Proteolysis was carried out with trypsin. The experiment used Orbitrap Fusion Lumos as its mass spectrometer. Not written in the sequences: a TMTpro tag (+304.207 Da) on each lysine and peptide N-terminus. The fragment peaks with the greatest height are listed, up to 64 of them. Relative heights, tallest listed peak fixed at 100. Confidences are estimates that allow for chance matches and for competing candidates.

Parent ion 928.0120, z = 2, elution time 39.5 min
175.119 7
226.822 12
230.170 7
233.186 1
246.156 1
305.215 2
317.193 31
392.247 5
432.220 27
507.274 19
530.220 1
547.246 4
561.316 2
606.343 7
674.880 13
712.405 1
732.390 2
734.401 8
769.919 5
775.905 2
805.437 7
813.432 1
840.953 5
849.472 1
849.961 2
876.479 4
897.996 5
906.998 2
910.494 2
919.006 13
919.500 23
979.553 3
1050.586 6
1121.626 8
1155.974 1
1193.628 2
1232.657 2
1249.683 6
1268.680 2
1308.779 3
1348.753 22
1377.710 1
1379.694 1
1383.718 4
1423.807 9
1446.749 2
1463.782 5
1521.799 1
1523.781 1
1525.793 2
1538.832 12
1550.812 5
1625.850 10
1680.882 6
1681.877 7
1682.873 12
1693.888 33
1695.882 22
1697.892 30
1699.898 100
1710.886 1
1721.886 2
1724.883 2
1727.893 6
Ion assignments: y(1) +R (175.119), y(2) +A (246.156), y(3) +A (317.193), y(4) +D (432.220), y(5) +D (547.246), y(6) +K (979.553), y(7) +A (1050.586), y(8) +A (1121.626), y(8)(2+) (561.316), y(9) +Q (1249.683), y(10) +V (1348.753), y(10)(2+) (674.880), y(11) +D (1463.782), y(11)(2+) (732.390), b(1) +S (392.247), b(2) +D (507.274), b(3) +V (606.343), b(4) +Q (734.401), b(5) +A (805.437), b(6) +A (876.479), b(7) +K (1308.779), b(8) +D (1423.807), b(8)(2+) (712.405), b(9) +D (1538.832), b(9)(2+) (769.919), b(11)(2+) +AA (840.953), y(5)-17 (530.220), y(9)-17 (1232.657), y(11)-17 (1446.749), b(9)-17 (1521.799), precursor-18(2+) (919.006), precursor-17(2+) (919.500), intact tag (305.215)
Peptide matches:
#1 SDVQAAKDDAAR [confident, 99%]
Modifications: only the fixed ones | Theoretical neutral mass: 1854.0092 Da | Error: +0.1 ppm | Intensity explained: 48% | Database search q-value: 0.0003 | Measured neutral mass: 1854.009 Da | Residues whose order the peaks leave open: none